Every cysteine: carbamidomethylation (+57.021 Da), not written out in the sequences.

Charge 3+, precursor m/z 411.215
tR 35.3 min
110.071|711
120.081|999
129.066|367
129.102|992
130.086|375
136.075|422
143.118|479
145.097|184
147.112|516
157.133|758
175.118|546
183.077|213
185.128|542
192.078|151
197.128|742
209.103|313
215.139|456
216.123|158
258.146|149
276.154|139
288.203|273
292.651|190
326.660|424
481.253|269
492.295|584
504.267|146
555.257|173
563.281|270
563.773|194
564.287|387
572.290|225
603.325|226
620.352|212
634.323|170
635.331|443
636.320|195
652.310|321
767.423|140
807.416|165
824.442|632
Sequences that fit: {"AQAHGFQGFLR": 0.99}
Share of listed intensity explained: 35% | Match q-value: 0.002 | Measured neutral mass: 1230.623 Da | Termini: one end was not made by the enzyme | Stretches of unproven order: A1-A3, G8-F9
Identified fragments: 110.071 is imm(H), 120.081 is imm(F), 175.118 is y1, 183.077 is b2-NH3, 288.203 is y2, 481.253 is y8 2+, 492.295 is y4, 572.290 is y10-NH3 2+, 603.325 is y5-NH3, 620.352 is y5, 767.423 is y6, 807.416 is y7-NH3, 824.442 is y7

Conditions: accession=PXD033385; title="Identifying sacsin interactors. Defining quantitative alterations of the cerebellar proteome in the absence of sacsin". The study covers Homo sapiens and Mus musculus. The sample: strain: C57BL/6; material: cerebellum; genotype: wild type; extract: whole tissue lysate (8 M urea); method: Orbitrap Exploris 480. Digestion was done with trypsin. Acquired with HCD fragmentation.